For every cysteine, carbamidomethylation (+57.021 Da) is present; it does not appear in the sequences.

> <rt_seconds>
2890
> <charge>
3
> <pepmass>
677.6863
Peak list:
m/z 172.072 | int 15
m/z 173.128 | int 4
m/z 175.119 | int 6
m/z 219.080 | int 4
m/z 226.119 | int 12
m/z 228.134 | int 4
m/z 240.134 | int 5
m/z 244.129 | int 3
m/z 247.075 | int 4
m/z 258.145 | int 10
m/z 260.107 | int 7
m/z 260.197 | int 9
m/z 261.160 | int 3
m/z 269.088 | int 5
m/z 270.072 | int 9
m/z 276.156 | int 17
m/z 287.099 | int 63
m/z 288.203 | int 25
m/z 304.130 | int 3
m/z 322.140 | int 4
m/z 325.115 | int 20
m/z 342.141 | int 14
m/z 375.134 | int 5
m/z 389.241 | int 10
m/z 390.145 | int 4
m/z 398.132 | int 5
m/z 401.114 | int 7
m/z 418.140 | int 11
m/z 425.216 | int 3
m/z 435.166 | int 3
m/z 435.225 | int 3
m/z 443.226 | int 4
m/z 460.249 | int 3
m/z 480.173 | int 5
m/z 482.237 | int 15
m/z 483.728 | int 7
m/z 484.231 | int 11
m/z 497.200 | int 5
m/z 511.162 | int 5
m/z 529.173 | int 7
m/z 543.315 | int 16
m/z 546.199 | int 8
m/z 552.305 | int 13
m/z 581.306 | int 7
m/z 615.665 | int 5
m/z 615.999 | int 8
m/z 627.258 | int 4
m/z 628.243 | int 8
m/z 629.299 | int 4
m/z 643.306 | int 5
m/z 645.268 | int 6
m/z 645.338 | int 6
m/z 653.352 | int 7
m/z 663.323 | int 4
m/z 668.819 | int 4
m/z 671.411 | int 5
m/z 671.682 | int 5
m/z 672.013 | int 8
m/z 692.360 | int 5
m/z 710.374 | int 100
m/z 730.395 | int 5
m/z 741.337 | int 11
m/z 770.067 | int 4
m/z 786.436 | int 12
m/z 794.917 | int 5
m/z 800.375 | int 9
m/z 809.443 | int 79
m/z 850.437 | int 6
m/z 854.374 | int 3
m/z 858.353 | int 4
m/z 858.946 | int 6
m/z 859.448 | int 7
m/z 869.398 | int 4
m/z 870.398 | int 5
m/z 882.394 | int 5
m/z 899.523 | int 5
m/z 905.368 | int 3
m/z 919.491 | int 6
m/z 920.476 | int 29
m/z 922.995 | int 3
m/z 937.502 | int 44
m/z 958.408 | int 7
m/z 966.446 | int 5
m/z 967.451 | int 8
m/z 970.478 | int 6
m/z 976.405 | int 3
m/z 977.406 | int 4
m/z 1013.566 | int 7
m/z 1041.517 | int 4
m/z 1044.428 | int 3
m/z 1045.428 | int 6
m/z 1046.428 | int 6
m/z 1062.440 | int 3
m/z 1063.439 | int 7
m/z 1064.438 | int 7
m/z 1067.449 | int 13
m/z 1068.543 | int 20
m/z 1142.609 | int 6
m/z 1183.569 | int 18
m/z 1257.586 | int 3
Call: ADKQEAVFENLDKPGEIK
Assignment confidence: 90%
PTMs: none
Calculated mass: 2030.0320 Da
Bond coverage: 14 of 17
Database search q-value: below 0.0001
Peak assignments: 543.315 y(5), 786.436 y(7), 389.241 y(3), 260.197 y(2), 672.013 parent-17^3, 615.999 y(16)^3 M+1, 859.448 y(15)^2 M+1, 1013.566 y(9), 645.338 y(11)^2, 850.437 y(15)-17^2, 1142.609 y(10), 858.946 y(15)^2, 730.395 y(13)^2, 794.917 y(14)^2, 615.665 y(16)^3, 671.411 y(6), 899.523 y(8), 643.306 b(6), 671.682 parent-18^3, 443.226 b(4), 425.216 b(4)-18, 922.995 y(16)^2
Probable co-eluting peptide: GNDMQVGTYIEK/2 at m/z 677.82, with 172.072 b(2), 276.156 y(2), 287.099 b(3), 418.140 b(4), 546.199 b(5), 552.305 y(4), 645.268 b(6), 653.352 y(5), 710.374 y(6), 809.443 y(7), 937.502 y(8), 1068.543 y(9), 1183.569 y(10)

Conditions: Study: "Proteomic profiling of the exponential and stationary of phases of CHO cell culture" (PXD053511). Source species: Cricetulus griseus. The sample: strain: CHO-K1GS (non-antibody producing); material: cell pellet; medium: CD FortiCHO with 4 mM L-glutamine; treatment: cycloheximide before harvest; dose: 100 µg/ml for 5 min; time: 96 h (exponential phase). Digest: trypsin. Fragment spectra were generated by HCD and measured on Orbitrap Eclipse.